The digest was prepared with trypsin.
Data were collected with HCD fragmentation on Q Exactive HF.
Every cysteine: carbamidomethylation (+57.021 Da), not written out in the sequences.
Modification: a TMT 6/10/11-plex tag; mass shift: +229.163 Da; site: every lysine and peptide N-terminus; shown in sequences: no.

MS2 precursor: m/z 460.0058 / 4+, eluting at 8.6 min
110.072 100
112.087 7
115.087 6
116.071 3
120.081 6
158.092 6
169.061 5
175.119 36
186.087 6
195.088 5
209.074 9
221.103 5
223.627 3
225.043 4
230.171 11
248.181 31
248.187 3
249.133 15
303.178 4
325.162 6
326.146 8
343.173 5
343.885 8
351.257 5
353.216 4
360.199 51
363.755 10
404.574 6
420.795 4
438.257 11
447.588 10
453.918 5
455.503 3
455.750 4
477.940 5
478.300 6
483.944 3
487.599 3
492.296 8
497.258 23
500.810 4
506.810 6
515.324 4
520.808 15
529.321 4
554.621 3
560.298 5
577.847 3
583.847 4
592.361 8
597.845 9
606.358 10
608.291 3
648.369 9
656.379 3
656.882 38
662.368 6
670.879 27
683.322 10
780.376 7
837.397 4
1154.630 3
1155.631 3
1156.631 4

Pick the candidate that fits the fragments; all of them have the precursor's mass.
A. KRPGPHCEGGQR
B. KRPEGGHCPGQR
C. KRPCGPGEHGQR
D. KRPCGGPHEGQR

Answer: C, KRPCGPGEHGQR.

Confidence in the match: 0.99
Labelled peaks:
  110.07 imm. H
  112.09 imm. R-17
  158.09 y1-17
  175.12 y1
  186.09 internal GQ
  195.09 internal HG
  230.17 whole tag
  249.13 y4^2+
  303.18 y2
  343.17 y3-17
  353.22 b5^3+
  360.20 y3
  363.76 b2-17^2+
  404.57 b7^3+
  420.80 b3^2+
  447.59 b8^3+
  455.50 p-18^4+
  455.75 p-17^4+
  492.30 b4-17^2+
  497.26 y4
  500.81 b4^2+
  520.81 b5-17^2+
  529.32 b5^2+
  577.85 b6^2+
  597.85 b7-17^2+
  606.36 b7^2+
  608.29 y5-18
  662.37 b8-17^2+
  670.88 b8^2+
  683.32 y6
  780.38 y7
  837.40 y8